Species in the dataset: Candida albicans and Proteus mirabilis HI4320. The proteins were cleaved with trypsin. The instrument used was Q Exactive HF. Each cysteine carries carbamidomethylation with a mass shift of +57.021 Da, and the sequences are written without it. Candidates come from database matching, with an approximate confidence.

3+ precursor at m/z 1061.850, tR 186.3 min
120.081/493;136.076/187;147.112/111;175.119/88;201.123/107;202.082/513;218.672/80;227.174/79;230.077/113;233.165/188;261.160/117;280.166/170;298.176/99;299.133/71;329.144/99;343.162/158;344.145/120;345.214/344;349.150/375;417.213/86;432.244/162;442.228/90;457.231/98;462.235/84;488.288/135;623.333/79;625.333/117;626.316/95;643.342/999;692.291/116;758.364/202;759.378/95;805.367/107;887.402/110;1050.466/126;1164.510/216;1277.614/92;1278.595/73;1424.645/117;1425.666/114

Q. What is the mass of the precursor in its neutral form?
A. The m/z less the proton mass (1.00728), all multiplied by 3, is 3182.528 Da.

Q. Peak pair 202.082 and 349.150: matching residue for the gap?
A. The residue matching the gap of 147.068 is phenylalanine (F), residue mass 147.068.

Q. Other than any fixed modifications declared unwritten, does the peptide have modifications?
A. Nope.

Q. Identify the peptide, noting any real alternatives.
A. SNFIDDILVNDLESALFINYEDPNSPTK
ID confidence: very high

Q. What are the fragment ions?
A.
120.081: imm(F)
136.076: imm(Y)
147.112: y1
202.082: b2
227.174: internal IL
230.077: internal ND
233.165: internal FI-28
261.160: internal FI
299.133: internal PNS
329.144: internal VND
343.162: internal NDL
344.145: internal IDD
345.214: y3
349.150: b3
432.244: y4
442.228: internal LVND
457.231: internal IDDI
462.235: b4
488.288: internal LFIN
625.333: y6-18
626.316: y6-17
643.342: y6
692.291: b6
758.364: y7
805.367: b7
887.402: y8
1050.466: y9
1164.510: y10
1277.614: y11
1424.645: y12

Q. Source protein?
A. Uncharacterized protein (PMI1121, B4ETQ3, Proteus mirabilis), residues 88 to 115.

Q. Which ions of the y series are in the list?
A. y1, y3, y4, y6, y7, y8, y9, y10, y11 and y12.

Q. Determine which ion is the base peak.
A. The signal at m/z 643.342 is annotated y6: the last 6 residues (PNSPTK), charge 1+.